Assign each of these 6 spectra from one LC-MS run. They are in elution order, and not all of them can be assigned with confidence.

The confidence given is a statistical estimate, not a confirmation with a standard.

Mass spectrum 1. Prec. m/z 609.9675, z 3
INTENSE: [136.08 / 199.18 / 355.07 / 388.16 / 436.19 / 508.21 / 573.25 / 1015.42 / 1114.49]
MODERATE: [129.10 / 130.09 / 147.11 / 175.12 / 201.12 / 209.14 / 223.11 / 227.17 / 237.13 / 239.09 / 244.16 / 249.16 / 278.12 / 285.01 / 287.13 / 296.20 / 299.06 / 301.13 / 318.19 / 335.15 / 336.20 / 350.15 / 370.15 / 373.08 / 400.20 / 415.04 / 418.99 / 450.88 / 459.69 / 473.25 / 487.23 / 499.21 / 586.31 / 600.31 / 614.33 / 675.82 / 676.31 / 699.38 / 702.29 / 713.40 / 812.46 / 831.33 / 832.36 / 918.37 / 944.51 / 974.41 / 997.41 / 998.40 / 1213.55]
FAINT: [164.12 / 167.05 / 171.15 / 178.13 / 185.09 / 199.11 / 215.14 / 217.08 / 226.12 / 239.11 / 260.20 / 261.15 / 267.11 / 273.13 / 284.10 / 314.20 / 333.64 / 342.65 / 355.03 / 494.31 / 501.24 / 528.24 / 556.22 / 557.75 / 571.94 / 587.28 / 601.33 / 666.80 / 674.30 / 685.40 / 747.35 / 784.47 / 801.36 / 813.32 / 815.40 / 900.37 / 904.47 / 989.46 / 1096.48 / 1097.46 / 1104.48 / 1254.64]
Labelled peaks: y(1) 175.12, y(2) 335.15, y(3) 436.19, y(4) 573.25, y(4)++ 287.13, y(5) 702.29, y(6) 831.33, y(7) 918.37, y(7)++ 459.69, y(8) 1015.42, y(8)++ 508.21, y(9) 1114.49, y(9)++ 557.75, y(10) 1213.55, y(11)++ 675.82, y(14)+++ 571.94, b(2) 227.17, b(3) 314.20, b(5) 614.33, b(6) 713.40, b(7) 812.46, b(11) 1254.64, y(4)-NH3 556.22, y(4)-H2O++ 278.12, y(5)-H2O++ 342.65, y(6)-H2O 813.32, y(7)-H2O 900.37, y(8)-H2O 997.41, y(8)-NH3 998.40, y(8)-H2O++ 499.21, y(9)-H2O 1096.48, y(9)-NH3 1097.46, y(11)-H2O++ 666.80, b(3)-H2O 296.20, a(2) 199.18, a(6) 685.40, a(7) 784.47, internal PS 185.09, internal LS 201.12, internal HV-CO 209.14, internal SE 217.08, internal HV 237.13, internal HT 239.11, internal EH 267.11, internal YH-CO 273.13, internal YH 301.13, internal HVV 336.20, internal SYH-H2O 370.15, internal SYH 388.16, internal YHV 400.20, internal SYHV 487.23, internal LSYH 501.24, imm(Y) 136.08, y(11)++ isotope 676.31
Sequences that fit:
1. LLSYHVVPSEEHTC(cam)R isolated at M+1, 99%
Chemical formula: C79H123N23O25S
Matched intensity: 66%

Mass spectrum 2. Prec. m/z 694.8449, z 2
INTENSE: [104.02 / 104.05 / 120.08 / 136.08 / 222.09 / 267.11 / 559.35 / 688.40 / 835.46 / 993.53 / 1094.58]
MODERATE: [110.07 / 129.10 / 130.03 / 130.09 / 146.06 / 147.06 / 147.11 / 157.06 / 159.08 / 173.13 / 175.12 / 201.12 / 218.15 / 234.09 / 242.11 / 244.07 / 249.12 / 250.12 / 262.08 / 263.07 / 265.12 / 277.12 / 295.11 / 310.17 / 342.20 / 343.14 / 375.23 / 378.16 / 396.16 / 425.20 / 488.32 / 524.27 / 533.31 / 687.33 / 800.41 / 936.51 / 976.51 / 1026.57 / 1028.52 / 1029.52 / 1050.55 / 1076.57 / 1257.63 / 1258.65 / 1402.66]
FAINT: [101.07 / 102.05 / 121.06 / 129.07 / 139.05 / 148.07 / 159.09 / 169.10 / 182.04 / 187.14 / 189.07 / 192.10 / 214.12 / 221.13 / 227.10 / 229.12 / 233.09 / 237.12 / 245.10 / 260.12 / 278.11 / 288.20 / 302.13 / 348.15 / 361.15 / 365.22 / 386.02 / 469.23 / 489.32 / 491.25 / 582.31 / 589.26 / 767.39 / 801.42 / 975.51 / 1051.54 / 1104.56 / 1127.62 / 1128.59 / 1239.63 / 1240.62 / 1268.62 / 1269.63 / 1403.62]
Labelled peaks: y(1) 147.11, y(2) 310.17, y(3) 425.20, y(4) 524.27, y(5) 687.33, y(6) 800.41, y(8) 1028.52, y(9) 1127.62, b(2) 262.08, b(3) 361.15, b(5) 589.26, y(1)-H2O 129.10, y(1)-NH3 130.09, b(2)-H2O 244.07, b(3)-H2O 343.14, a(1) 147.06, a(2) 234.09, imm(Y) 136.08, y(8) isotope 1029.52
Sequences that fit:
1. C(pam)SVDLLYVDYK, 70%
2. other, 30%

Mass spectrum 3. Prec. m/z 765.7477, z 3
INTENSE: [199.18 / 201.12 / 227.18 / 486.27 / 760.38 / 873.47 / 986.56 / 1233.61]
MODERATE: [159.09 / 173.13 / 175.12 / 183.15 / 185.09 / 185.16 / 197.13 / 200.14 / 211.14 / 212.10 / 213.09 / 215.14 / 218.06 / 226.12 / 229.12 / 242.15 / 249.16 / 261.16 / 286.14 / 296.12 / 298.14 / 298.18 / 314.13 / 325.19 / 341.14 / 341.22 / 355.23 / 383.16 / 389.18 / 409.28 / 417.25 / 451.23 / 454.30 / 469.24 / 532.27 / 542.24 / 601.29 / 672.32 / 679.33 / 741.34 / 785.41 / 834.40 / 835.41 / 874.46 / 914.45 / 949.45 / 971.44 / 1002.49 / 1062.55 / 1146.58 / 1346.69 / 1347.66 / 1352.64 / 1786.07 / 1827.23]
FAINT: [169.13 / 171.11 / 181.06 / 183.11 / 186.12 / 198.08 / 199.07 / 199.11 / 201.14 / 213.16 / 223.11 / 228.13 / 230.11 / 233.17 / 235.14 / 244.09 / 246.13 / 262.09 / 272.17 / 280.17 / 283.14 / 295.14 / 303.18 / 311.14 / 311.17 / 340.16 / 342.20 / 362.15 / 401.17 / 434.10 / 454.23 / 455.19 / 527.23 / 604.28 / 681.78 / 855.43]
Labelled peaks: y(2) 261.16, y(4) 486.27, y(5) 601.29, y(6) 672.32, y(7) 785.41, y(8) 914.45, b(2) 227.18, b(4) 454.30, y(4)-NH3 469.24, a(2) 199.18, internal PDT-H2O 296.12, internal PDT 314.13, internal PQN 340.16, internal DPQ 341.14, internal LLN 341.22, internal VEI 342.20, internal SPDT 401.17, internal PDTVE 542.24
Sequences that fit:
1. LLLNIQSVSPDTVEIADPQNK isolated at M+1, 90%
Chemical formula: C100H168N26O35
Matched intensity: 33%

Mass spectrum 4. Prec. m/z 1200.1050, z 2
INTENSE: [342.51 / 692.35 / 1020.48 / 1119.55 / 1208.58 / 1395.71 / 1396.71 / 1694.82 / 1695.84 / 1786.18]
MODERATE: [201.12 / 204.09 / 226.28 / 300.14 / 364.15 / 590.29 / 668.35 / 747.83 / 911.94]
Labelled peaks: y(8) 692.35, y(11) 1020.48, y(12) 1119.55, y(17) 1694.82, internal YEA 364.15, y(17) isotope 1695.84
Sequences that fit:
1. LLYEANPMAYLVEQAGGTATTGK isolated at M+1, 60%
2. other, 40%

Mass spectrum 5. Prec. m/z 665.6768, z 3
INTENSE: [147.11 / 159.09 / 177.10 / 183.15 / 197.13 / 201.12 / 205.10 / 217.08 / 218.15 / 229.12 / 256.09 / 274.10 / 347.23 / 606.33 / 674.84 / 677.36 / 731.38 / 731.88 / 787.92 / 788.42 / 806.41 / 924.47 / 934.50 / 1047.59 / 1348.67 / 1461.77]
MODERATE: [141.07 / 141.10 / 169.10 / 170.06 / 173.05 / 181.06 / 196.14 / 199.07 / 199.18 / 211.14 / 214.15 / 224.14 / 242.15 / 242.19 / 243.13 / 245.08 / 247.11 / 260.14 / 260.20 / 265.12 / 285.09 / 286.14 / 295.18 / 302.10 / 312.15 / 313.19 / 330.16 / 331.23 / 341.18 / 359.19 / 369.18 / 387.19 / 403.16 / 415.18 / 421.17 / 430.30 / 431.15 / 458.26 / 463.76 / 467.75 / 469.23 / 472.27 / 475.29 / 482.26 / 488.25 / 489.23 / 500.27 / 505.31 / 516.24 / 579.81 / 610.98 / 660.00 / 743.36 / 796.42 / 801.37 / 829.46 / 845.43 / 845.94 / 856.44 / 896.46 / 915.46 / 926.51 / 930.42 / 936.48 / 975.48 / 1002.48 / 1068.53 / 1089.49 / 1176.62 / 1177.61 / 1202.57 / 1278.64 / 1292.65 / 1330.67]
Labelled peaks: no assignments
Sequences that fit: no confident match

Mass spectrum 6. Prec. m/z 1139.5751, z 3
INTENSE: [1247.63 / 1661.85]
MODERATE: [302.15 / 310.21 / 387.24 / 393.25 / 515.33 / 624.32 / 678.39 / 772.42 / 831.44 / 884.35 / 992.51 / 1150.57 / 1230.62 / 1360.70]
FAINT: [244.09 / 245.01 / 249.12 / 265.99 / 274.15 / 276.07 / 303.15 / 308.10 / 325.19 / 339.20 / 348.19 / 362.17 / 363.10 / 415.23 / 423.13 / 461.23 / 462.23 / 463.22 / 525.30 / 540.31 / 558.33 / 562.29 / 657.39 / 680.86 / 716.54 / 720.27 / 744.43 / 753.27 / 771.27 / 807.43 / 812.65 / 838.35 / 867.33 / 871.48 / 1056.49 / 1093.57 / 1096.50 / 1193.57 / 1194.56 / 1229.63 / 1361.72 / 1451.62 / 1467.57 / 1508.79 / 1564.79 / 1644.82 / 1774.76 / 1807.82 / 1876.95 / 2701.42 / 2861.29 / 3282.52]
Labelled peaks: y(5) 515.33, y(6) 678.39, y(7) 807.43, y(9) 992.51, y(10) 1093.57, y(11) 1150.57, y(12) 1247.63, y(12)++ 624.32, y(13) 1360.70, y(13)++ 680.86, y(15) 1564.79, y(16) 1661.85, y(16)++ 831.44, b(2) 308.10, b(3) 423.13, b(6) 771.27, b(7) 884.35, b(10) 1193.57, y(12)-H2O 1229.63, y(12)-NH3 1230.62, y(16)-NH3 1644.82, b(6)-H2O 753.27, b(7)-NH3 867.33, internal TF 249.12, internal PGF 302.15, internal PIV 310.21, internal NIP 325.19, internal VTF 348.19, internal FVD 362.17, internal C(cam)DS 363.10, internal PGFL 415.23, internal SFNI 462.23, internal TFVD 463.22, internal PIVTF 558.33, internal PIVTFV 657.39
Sequences that fit:
1. FC(cam)DSFNIPIVTFVDVPGFLPGTGQEYGGIIR isolated at M+1, 99%
Chemical formula: C159H235N37O45S
Matched intensity: 75%

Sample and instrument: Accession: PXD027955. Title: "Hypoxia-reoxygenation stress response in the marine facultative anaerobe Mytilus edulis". The sample material stems from Mytilus edulis. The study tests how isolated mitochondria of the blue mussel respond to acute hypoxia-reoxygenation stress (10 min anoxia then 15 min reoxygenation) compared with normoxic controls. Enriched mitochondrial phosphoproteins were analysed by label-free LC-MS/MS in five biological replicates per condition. Conditions of this sample: material: digestive gland mitochondria; extract: phosphoprotein enrichment; treatment: hypoxia-reoxygenation (10 min anoxia, 15 min reoxygenation). Digestion enzyme: trypsin. Tandem mass spectra were obtained on Q Exactive.